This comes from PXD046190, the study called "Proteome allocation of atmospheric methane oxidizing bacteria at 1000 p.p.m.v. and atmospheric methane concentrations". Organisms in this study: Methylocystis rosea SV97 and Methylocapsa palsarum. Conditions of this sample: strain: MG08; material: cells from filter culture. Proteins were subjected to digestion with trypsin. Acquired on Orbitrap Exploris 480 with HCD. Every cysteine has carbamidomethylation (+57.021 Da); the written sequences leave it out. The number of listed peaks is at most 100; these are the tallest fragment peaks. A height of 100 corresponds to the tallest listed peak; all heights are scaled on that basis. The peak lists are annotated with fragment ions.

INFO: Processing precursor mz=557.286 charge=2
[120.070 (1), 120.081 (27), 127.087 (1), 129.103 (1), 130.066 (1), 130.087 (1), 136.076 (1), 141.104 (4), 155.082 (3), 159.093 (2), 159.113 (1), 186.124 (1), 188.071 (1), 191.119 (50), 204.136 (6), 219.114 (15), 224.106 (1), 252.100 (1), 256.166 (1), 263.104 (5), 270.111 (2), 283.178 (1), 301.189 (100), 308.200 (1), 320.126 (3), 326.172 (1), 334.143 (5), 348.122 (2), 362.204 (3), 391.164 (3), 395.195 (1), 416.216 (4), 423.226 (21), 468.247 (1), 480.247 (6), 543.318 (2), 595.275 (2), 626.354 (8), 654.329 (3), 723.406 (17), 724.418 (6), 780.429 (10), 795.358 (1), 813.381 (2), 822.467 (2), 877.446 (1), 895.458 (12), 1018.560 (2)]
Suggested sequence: not identified
Precursor neutral mass: 1112.557 Da